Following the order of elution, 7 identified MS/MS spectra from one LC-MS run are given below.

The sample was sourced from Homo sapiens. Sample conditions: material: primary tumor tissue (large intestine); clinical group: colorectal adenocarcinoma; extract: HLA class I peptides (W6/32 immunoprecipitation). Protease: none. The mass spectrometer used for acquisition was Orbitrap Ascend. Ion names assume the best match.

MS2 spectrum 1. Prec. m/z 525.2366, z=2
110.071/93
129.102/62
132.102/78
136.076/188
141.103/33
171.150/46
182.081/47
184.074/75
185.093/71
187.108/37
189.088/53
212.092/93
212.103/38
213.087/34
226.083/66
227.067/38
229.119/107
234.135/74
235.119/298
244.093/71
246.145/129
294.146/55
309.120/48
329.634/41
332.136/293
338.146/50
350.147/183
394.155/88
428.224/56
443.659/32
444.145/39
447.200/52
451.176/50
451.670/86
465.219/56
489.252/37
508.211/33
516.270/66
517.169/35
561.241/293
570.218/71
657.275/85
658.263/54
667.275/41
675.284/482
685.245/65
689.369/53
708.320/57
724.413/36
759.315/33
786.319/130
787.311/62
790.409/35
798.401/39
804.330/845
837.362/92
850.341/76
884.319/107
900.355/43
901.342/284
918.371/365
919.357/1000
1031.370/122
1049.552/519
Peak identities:
| m/z | ion |
|---|---|
| 132.102 | y1 |
| 246.145 | y2 |
| 235.119 | b2 |
| 350.147 | b3 |
| 447.200 | b4 |
| 561.241 | b5 |
| 675.284 | b6 |
| 338.146 | b6(2+) |
| 804.330 | b7 |
| 918.371 | b8 |
| 229.119 | y2-NH3 |
| 332.136 | b3-H2O |
| 657.275 | b6-H2O |
| 658.263 | b6-NH3 |
| 329.634 | b6-NH3(2+) |
| 786.319 | b7-H2O |
| 394.155 | b7-NH3(2+) |
| 900.355 | b8-H2O |
| 901.342 | b8-NH3 |
| 451.176 | b8-NH3(2+) |
| 185.093 | internal PD-CO |
| 212.103 | internal PN |
| 213.087 | internal PD |
| 226.083 | internal NE-H2O |
| 244.093 | internal NE |
| 110.071 | imm H |
Putative peptide: HPDPNNENI
Certainty: 99%
Bonds covered: 7 of 8
Protein match: Pre-mRNA-processing-splicing factor 8 (PRPF8, Q6P2Q9)
Organism: Homo sapiens

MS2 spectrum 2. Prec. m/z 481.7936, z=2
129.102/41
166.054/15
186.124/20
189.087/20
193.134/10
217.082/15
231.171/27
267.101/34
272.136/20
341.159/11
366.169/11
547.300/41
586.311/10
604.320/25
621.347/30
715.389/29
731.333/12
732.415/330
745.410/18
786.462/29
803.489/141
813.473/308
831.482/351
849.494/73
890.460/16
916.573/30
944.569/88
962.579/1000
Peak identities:
| m/z | ion |
|---|---|
| 231.171 | y2 |
| 272.136 | b2 |
| 547.300 | b4 |
| 604.320 | b5 |
| 732.415 | b6 |
| 831.482 | b7 |
| 586.311 | b5-H2O |
| 715.389 | b6-NH3 |
| 813.473 | b7-H2O |
| 803.489 | a7 |
| 962.579 | precursor |
| 186.124 | internal KG |
Putative peptide: RDFKGKVL
Certainty: 99%
Bonds covered: 5 of 7
Protein match: Activated RNA polymerase II transcriptional coactivator p15 (SUB1, P53999)
Organism: Homo sapiens

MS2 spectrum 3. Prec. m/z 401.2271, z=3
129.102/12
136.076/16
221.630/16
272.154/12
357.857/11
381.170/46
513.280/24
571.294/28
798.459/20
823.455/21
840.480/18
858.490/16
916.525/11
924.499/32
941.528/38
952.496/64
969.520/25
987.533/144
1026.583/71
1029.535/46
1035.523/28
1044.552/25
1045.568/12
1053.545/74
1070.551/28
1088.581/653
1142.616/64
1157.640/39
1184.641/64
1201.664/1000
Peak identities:
| m/z | ion |
|---|---|
| 916.525 | y7 |
| 1045.568 | y8 |
| 221.630 | b3(2+) |
| 571.294 | b4 |
| 840.480 | b6 |
| 969.520 | b7 |
| 823.455 | b6-NH3 |
| 952.496 | b7-NH3 |
| 1053.545 | b8-NH3 |
| 941.528 | a7 |
| 1201.664 | precursor |
Putative peptide: RERELRETL
Certainty: 90%
Bonds covered: 6 of 8
Protein match: Dachshund homolog 1 (DACH1, Q9UI36)
Organism: Homo sapiens

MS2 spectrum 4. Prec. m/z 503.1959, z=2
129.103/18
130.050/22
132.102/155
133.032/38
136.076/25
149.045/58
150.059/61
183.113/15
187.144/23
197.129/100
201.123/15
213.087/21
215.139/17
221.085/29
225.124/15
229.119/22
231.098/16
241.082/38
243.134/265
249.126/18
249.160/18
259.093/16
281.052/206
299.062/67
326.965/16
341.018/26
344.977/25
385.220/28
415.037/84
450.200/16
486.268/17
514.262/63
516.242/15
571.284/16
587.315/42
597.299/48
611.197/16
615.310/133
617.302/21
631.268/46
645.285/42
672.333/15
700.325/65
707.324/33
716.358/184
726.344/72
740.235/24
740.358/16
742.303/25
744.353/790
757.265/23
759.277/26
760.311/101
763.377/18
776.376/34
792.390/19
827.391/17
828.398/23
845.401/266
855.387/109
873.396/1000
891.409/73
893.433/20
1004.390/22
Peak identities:
| m/z | ion |
|---|---|
| 150.059 | y1 |
| 249.126 | y2 |
| 757.265 | b7 |
| 611.197 | b6-NH3 |
| 740.235 | b7-NH3 |
Putative peptide: GPDDNEEVM
Certainty: 90%
Bonds covered: 2 of 8
Protein match: General transcription factor IIE subunit 1 (GTF2E1, P29083)
Organism: Homo sapiens

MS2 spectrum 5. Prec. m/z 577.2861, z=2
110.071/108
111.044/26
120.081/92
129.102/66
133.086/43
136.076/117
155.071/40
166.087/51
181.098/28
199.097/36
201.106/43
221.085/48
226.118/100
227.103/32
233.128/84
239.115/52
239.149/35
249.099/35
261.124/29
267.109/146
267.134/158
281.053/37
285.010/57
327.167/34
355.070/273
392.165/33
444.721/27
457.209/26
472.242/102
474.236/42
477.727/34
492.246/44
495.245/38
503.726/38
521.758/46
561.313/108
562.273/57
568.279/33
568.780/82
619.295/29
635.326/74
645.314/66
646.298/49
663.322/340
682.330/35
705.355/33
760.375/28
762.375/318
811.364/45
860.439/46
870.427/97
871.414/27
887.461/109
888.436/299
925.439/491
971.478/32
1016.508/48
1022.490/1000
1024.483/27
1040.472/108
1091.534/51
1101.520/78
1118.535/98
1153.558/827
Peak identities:
| m/z | ion |
|---|---|
| 472.242 | y4 |
| 887.461 | y7 |
| 1016.508 | y8 |
| 267.109 | b2 |
| 682.330 | b5 |
| 870.427 | y7-NH3 |
| 249.099 | b2-H2O |
| 239.115 | a2 |
| 568.279 | precursor-H2O(2+) |
| 568.780 | precursor-NH3(2+) |
| 1153.558 | precursor |
| 110.071 | imm H |
Putative peptide: HEWTKPENL
Certainty: 90%
Bonds covered: 3 of 8
Protein match: Leukocyte elastase inhibitor (SERPINB1, P30740)
Organism: Homo sapiens
Probably mixed in: MPYGSRENSL, 2+, precursor 577.27. Ions: b3 392.165, y6 705.355, y7 762.375, y8 925.439, y9 1022.490

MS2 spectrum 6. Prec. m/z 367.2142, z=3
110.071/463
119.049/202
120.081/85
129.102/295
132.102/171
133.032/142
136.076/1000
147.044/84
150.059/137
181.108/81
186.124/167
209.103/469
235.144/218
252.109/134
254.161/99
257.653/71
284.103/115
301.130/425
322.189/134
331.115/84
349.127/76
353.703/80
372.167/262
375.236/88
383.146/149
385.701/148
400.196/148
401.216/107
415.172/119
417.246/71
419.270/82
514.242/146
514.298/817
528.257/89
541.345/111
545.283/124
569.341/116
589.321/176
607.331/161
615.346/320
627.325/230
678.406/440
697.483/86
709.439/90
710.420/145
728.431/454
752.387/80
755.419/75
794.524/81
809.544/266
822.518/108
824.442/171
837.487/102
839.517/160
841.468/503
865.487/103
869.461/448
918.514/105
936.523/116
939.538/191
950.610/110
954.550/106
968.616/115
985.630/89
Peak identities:
| m/z | ion |
|---|---|
| 132.102 | y1 |
| 837.487 | y7 |
| 400.196 | b3 |
| 514.242 | b4 |
| 627.325 | b5 |
| 755.419 | b6 |
| 869.461 | b7 |
| 235.144 | a2 |
| 841.468 | a7 |
| 415.172 | internal YHN |
| 528.257 | internal YHNL |
| 110.071 | imm H |
| 136.076 | imm Y |
Putative peptide: VYHNLKNVI
Certainty: 99%
Bonds covered: 7 of 8
Protein match: Alpha-enolase (ENO1, P06733)
Organism: Homo sapiens
Probably mixed in: YAHLTPREL, 3+, precursor 367.20. Ions: b3 372.167, y3 417.246, y4 514.298, y5 615.346, y6 728.431, y7 865.487, y8 936.523

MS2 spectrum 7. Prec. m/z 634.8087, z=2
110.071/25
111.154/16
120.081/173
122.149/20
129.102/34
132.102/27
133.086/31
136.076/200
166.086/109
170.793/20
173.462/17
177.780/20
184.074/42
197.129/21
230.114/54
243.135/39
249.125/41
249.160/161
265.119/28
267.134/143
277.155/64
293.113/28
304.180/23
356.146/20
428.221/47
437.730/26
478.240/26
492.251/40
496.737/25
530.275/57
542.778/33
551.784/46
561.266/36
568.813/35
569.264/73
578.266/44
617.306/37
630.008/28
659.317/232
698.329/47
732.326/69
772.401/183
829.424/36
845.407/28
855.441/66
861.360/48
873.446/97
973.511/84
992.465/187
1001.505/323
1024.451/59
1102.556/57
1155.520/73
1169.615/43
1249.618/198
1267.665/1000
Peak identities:
| m/z | ion |
|---|---|
| 132.102 | y1 |
| 561.266 | y4 |
| 698.329 | y5 |
| 992.465 | y7 |
| 496.737 | y7(2+) |
| 1155.520 | y8 |
| 578.266 | y8(2+) |
| 277.155 | b2 |
| 845.407 | b6 |
| 569.264 | b8(2+) |
| 243.135 | y2-H2O |
| 249.160 | a2 |
| 110.071 | imm H |
| 120.081 | imm F |
| 136.076 | imm Y |
Putative peptide: IYFFHHYEL
Certainty: 99%
Bonds covered: 6 of 8
Protein match: Membralin (TMEM259, Q4ZIN3)
Organism: Homo sapiens